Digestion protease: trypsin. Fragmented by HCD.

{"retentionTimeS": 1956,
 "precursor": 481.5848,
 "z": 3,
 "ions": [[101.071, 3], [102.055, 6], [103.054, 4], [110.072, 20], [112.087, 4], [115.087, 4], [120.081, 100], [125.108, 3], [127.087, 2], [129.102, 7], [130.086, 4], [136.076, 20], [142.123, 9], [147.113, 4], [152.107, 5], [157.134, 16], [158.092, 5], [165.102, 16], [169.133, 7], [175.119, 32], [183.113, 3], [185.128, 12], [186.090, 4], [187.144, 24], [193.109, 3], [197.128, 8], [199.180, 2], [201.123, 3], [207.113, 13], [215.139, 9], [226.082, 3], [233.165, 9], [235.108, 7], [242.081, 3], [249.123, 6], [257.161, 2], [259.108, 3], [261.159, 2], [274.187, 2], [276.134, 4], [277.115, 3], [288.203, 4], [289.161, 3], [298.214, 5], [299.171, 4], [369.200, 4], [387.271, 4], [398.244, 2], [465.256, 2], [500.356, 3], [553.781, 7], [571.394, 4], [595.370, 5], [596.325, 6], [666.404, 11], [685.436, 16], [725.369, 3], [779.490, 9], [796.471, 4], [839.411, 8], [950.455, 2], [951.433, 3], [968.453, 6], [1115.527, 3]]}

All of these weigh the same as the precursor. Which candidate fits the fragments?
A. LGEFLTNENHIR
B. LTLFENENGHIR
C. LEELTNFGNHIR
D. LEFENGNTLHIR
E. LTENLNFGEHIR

B. How many b and y ions does each candidate match? 2 for A, 8 for B, 3 for C, 2 for D and 3 for E.

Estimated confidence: 99%
Peak identities: [(102.055, "imm(E)"), (110.072, "imm(H)"), (112.087, "imm(R-NH3)"), (120.081, "imm(F)"), (158.092, "y1-NH3"), (175.119, "y1"), (187.144, "a2"), (197.128, "b2-H2O"), (215.139, "b2"), (233.165, "LF-CO internal"), (261.159, "LF internal"), (288.203, "y2"), (465.256, "y4-NH3"), (596.325, "y5"), (725.369, "y6"), (839.411, "y7"), (951.433, "y8-NH3"), (968.453, "y8"), (1115.527, "y9")]